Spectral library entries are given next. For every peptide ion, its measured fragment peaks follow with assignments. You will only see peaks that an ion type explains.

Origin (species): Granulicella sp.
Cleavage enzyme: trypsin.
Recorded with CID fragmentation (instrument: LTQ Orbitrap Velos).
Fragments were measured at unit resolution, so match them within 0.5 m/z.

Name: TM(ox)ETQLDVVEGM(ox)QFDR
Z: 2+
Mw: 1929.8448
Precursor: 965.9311
1553.94; 10.7 "y13+"
1324.85; 31.0 "y11+"
1212.60; 28.2 "y10+ isotope"
1211.61; 57.7 "y10+"
1193.61; 10.6 "y10-H2O+"
1162.77; 43.1 "b10+"
1145.73; 14.0 "b10-H2O+ isotope"
1144.64; 16.6 "b10-H2O+"
1097.55; 9.7 "y9+ isotope"
1096.45; 55.7 "y9+"
1033.47; 37.6 "b9+"
1015.62; 23.1 "b9-H2O+"
998.47; 62.4 "y8+ isotope"
997.47; 85.0 "y8+"
935.41; 21.4 "b8+ isotope"
934.58; 82.1 "b8+"
917.55; 22.9 "b8-NH3+"
899.49; 59.7 "y7+ isotope"
898.43; 82.0 "y7+"
835.48; 21.5 "b7+"
770.54; 14.8 "y6+ isotope"
769.46; 100.0 "y6+"
751.41; 13.1 "y6-H2O+"
727.18; 12.6 "y12++"
720.55; 12.4 "b6+"
565.30; 14.6 "y4+"
437.06; 11.2 "y3+"
$$$$
Assignment confidence: near certain, 99%

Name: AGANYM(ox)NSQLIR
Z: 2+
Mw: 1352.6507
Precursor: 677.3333
1066.48; 9.4 "b10+"
1049.53; 22.4 "b10-NH3+"
1041.61; 6.2 "y8+ isotope"
1040.71; 29.4 "y8+"
953.44; 6.9 "b9+"
936.45; 7.7 "b9-NH3+"
878.69; 22.8 "y7+ isotope"
877.55; 67.1 "y7+"
738.44; 8.7 "b7+"
731.44; 9.5 "y6+ isotope"
730.49; 53.3 "y6+"
721.27; 6.3 "b7-NH3+"
668.74; 100.0 "prec-H2O++"
642.12; 14.1 "y11++"
616.42; 33.5 "y5+"
613.48; 24.0 "y10++"
529.38; 25.1 "y4+"
460.24; 12.4 "b5-NH3+"
459.28; 5.9 "b5-H2O+"
401.32; 31.6 "y3+"
288.20; 17.6 "y2+"
$$$$
Assignment confidence: near certain, 99%

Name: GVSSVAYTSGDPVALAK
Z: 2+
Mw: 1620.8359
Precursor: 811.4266
1476.73; 17.7 "b16+ isotope"
1475.80; 17.7 "b16+"
1405.81; 24.6 "b15+ isotope"
1404.77; 55.0 "b15+"
1386.73; 9.0 "b15-H2O+"
1291.86; 20.5 "y13+ or b14+"
1273.78; 8.0 "y13-H2O+"
1221.61; 9.9 "b13+ isotope"
1220.64; 26.4 "b13+"
1203.67; 5.6 "b13-NH3+"
1193.66; 41.7 "y12+ isotope"
1192.71; 85.0 "y12+"
1122.57; 32.2 "y11+ isotope"
1121.59; 79.3 "y11+"
1025.52; 12.7 "b11+ isotope"
1024.53; 32.7 "b11+"
959.58; 41.9 "y10+ isotope"
958.54; 100.0 "y10+"
910.55; 6.6 "b10+ isotope"
909.56; 17.7 "b10+"
891.47; 12.3 "b10-H2O+"
858.49; 25.7 "y9+ isotope"
857.45; 59.6 "y9+"
853.49; 8.3 "b9+ isotope"
852.52; 20.1 "b9+"
835.49; 10.8 "b9-H2O+ isotope"
834.52; 18.9 "b9-H2O+"
802.71; 9.9 "prec-H2O++"
771.49; 47.9 "y8+ isotope"
770.46; 88.7 "y8+"
765.42; 14.9 "b8+"
748.44; 15.8 "b8-H2O+ isotope"
747.43; 28.6 "b8-H2O+"
714.51; 7.7 "y7+ isotope"
713.40; 30.4 "y7+"
664.27; 18.6 "b7+"
599.36; 11.1 "y6+ isotope"
598.38; 37.9 "y6+"
501.35; 12.0 "b6+ or y5+"
483.32; 9.1 "b6-H2O+"
430.23; 6.1 "b5+"
402.28; 15.4 "y4+"
384.25; 5.7 "y4-H2O+"
$$$$
Assignment confidence: near certain, 99%

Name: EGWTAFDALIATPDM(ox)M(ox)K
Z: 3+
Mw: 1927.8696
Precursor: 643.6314
991.45; 47.3 "b9+"
878.39; 19.2 "b8+"
825.33; 58.9 "y7+"
807.33; 36.1 "b7+"
754.23; 82.3 "y6+"
692.68; 26.9 "y12++"
653.26; 81.2 "y5+"
629.99; 18.3 "b12-H2O++"
588.26; 46.1 "b11++"
552.83; 44.0 "b10++ or y10-H2O++"
527.22; 34.3 "b5-H2O+"
441.29; 22.3 "y3+"
327.25; 22.2 "y5++"
221.10; 100.0 "y3++"
$$$$
Assignment confidence: near certain, 99%

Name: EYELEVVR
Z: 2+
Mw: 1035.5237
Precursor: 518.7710
844.46; 26.6 "b7-H2O+"
745.32; 39.6 "b6-H2O+"
744.47; 28.2 "y6+"
726.40; 2.3 "y6-H2O+"
664.27; 2.5 "b5+"
647.18; 1.6 "b5-H2O+ isotope"
646.22; 48.0 "b5-H2O+"
616.45; 1.1 "y5+ isotope"
615.36; 41.3 "y5+"
502.27; 100.0 "y4+"
484.30; 2.3 "y4-H2O+"
422.13; 3.3 "b3+"
404.09; 58.4 "b3-H2O+"
374.18; 1.3 "y3+ isotope"
373.16; 87.5 "y3+"
293.15; 3.1 "b2+"
274.15; 51.5 "y2+"
265.08; 3.6 "a2+"
175.12; 11.9 "y1+"
$$$$
Assignment confidence: near certain, 99%